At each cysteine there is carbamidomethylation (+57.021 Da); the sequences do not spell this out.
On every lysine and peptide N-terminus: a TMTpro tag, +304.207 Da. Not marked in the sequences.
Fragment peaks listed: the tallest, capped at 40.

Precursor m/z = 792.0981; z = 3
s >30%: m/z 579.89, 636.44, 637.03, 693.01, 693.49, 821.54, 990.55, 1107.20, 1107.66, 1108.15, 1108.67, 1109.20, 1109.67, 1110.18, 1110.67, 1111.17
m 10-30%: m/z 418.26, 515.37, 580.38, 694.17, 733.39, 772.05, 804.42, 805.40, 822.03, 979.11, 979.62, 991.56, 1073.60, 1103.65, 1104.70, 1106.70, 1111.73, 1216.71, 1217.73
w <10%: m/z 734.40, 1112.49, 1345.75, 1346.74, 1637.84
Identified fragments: y3 +GWR = 418.26, y5 +WE = 733.39, y6 +A = 804.42, y7 +W = 990.55, y8 +L = 1103.65, y9 +L = 1216.71, y10 +E = 1345.75, y12 +YE = 1637.84, b3²⁺ +KYE = 515.37, b4²⁺ +E = 579.89, b5²⁺ +L = 636.44, b6²⁺ +L = 693.01, b8²⁺ +WA = 821.54, b10²⁺ +WE = 979.11, y5 M+1 = 734.40, y6 M+1 = 805.40, y7 M+1 = 991.56, y8 M+1 = 1104.70, y9 M+1 = 1217.73, y10 M+1 = 1346.74
Ranked matches:
* KYEELLWAWEGWR, 99%
Molecular formula: C102[13C]14H166N22[15N]4O27; Calculated monoisotopic mass: 2373.2767 Da; Precursor mass error: -1.8 ppm; Measured neutral mass: 2373.272 Da

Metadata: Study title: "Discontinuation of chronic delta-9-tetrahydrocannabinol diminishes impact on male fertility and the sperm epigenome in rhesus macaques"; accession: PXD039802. The sample was obtained from Macaca mulatta. Conditions of this sample: run type: fraction series; material: seminal fluid; mixed conditions: pre-THC, moderate THC, heavy THC and post-discontinuation samples plus pooled reference. Digest: trypsin. The experiment used Orbitrap Fusion as its mass spectrometer. Fragment tolerance: 0.5 m/z.